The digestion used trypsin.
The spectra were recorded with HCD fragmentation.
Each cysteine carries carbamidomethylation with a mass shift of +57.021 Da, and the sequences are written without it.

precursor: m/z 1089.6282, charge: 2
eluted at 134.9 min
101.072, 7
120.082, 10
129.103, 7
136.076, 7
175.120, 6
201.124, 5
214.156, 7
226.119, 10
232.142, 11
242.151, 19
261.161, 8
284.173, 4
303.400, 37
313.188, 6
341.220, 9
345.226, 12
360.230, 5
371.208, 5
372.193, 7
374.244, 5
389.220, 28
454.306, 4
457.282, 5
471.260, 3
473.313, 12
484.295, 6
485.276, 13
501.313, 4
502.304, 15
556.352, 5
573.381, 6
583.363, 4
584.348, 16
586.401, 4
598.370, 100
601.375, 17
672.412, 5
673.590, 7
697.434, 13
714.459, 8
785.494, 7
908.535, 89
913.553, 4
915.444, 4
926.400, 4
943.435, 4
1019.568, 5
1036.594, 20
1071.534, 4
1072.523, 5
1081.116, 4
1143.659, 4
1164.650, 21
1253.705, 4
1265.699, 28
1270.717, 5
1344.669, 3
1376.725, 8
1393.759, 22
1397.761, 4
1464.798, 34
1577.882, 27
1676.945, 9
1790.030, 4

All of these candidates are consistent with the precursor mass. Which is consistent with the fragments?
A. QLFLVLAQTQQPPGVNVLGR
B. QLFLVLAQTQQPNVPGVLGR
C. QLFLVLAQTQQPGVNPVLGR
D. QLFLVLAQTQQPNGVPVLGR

Selected: B, QLFLVLAQTQQPNVPGVLGR. Matched b and y ions: 20 for A, 23 for B, 20 for C and 21 for D.

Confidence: high
Matched peaks: {"598.370": "y_6", "908.535": "y_9", "1464.798": "y_14", "1265.699": "y_12", "389.220": "b_3", "1577.882": "y_15", "1393.759": "y_13", "1164.650": "y_11", "1036.594": "y_10", "242.151": "b_2", "601.375": "b_5", "584.348": "b_5-NH3", "502.304": "b_4", "697.434": "y_7", "485.276": "b_4-NH3", "345.226": "y_3", "473.313": "internal LFLV", "232.142": "y_2", "120.082": "Imm-F", "226.119": "internal QP", "1676.945": "y_16", "261.161": "internal LF", "714.459": "b_6", "1376.725": "y_13-NH3", "785.494": "b_7", "101.072": "a_1", "372.193": "b_3-NH3", "214.156": "a_2", "573.381": "a_5", "484.295": "b_4-H2O", "175.120": "y_1", "313.188": "internal LAQ", "1019.568": "y_10-NH3", "374.244": "internal LFL", "360.230": "internal FLV", "1270.717": "b_11", "371.208": "b_3-H2O", "501.313": "y_5", "1081.116": "parent-NH3^2+", "1790.030": "y_17", "583.363": "b_5-H2O", "1253.705": "b_11-NH3", "913.553": "b_8"}